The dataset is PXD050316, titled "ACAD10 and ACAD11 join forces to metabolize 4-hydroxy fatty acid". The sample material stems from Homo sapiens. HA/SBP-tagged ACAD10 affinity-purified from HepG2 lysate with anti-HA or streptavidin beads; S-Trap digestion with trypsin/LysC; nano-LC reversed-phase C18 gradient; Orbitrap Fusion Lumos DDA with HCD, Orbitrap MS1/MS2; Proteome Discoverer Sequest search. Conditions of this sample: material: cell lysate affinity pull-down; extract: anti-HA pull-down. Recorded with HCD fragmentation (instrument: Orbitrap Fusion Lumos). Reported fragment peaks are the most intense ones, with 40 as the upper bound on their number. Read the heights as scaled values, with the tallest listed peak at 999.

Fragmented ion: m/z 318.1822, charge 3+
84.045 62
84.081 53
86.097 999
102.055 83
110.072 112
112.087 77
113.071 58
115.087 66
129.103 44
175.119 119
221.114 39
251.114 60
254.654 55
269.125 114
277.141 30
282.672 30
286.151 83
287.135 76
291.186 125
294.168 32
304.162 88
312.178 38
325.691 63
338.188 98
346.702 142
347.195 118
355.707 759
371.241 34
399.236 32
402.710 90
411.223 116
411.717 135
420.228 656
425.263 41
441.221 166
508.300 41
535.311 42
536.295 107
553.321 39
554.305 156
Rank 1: IERIHRE (99%)
Modified residues: none
Formula: C40H69N15O12
Calculated mass: 951.5250 Da
Mass error: -0.3 ppm
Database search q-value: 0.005
Source protein: U3 small nucleolar RNA-associated protein 14 homolog A (UTP14A, Q9BVJ6)
Residues: 125-131
Species: Homo sapiens
Precursor neutral mass: 951.525 Da
Order not shown by the fragments: R6-E7
Peak identities: 304.162 is y2, 441.221 is y3, 221.114 is y3^2, 554.305 is y4, 355.707 is y5^2, 420.228 is y6^2, 399.236 is b3, 286.151 is y2-18, 287.135 is y2-17, 536.295 is y4-18, 346.702 is y5-18^2, 347.195 is y5-17^2, 411.223 is y6-18^2, 411.717 is y6-17^2, 371.241 is a3, 312.178 is precursor-18^3, 294.168 is int HR, 84.045 is immonium E-18, 86.097 is immonium L/I, 102.055 is immonium E, 110.072 is immonium H, 112.087 is immonium R-17